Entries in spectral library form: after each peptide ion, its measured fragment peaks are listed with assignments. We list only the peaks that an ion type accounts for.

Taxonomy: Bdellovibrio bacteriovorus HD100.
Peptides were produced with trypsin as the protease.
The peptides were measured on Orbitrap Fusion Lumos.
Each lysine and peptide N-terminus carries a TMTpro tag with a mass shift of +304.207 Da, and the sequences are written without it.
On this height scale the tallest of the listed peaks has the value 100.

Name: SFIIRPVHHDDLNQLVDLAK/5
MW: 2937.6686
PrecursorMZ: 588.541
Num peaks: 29
201.123 11 int. DL-CO
215.102 3 int. VD
229.118 4 int. DL
243.107 1 int. NQ
261.682 2 y2^2
300.154 1 int. DLA
305.214 4 cleaved tag
328.187 2 int. LVD
356.192 1 int. LNQ
368.120 2 int. HDD
392.246 1 b1
451.319 76 y1
461.295 7 b5^2
464.612 6 b9^3
522.356 73 y2
541.296 74 b11^3
578.990 29 b12^3
617.005 100 b13^3
627.884 29 b8^2
659.691 91 b14^3
750.466 29 y4
753.924 8 b10^2
768.749 6 b17^3
811.439 17 b11^2
849.535 4 y5
867.982 9 b12^2
911.486 2 y13^2
925.003 27 b13^2
989.034 6 b14^2
Probability correct: 0.99

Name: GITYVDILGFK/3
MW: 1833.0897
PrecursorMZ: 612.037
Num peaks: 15
120.080 27 imm(F)
136.075 19 imm(Y)
305.214 11 cleaved tag
378.166 16 int. YVD
451.319 54 y1
475.321 21 b2
558.357 13 b3-H2O
576.366 40 b3
598.388 19 y2
655.408 80 y3
739.429 43 b4
768.492 10 y4
838.493 10 b5
953.522 100 b6
1066.601 7 b7
Probability correct: 0.98

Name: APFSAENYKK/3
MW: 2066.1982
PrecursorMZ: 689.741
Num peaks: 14
305.214 36 cleaved tag
348.256 24 a1
376.251 100 b1
442.314 8 y2^2
451.320 46 y1
620.374 8 b3
707.402 7 b4
724.424 7 y7^2
846.485 36 y9^2
846.985 43 y9^2+i
883.626 7 y2
1021.529 11 b7
1160.733 6 y4
1184.582 4 b8
Probability correct: 0.99

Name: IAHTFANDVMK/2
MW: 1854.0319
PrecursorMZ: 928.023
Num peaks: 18
305.214 14 cleaved tag
390.303 11 a1
418.298 23 b1
451.319 55 y1
489.335 15 b2
582.360 7 y2
626.393 16 b3
681.429 15 y3
727.439 9 b4
874.518 6 b5
893.475 6 y5-NH3
910.497 100 y5
919.016 8 parent-H2O^2
1128.604 8 y7
1174.618 13 b8
1229.645 11 y8
1404.725 7 b10
1437.752 10 y10
Probability correct: 0.99

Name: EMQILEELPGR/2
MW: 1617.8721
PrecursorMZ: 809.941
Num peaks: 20
305.215 43 cleaved tag
312.166 54 y3-NH3
329.192 61 y3
406.262 17 a1
434.256 90 b1
442.276 100 y4
565.297 20 b2
571.318 44 y5
665.358 18 a3
693.354 77 b3
700.362 19 y6
806.440 55 b4
813.443 33 y7
919.518 16 b5
926.527 25 y8
1048.564 29 b6
1054.587 22 y9
1177.613 61 b7
1185.625 47 y10
1290.681 21 b8
Probability correct: 0.99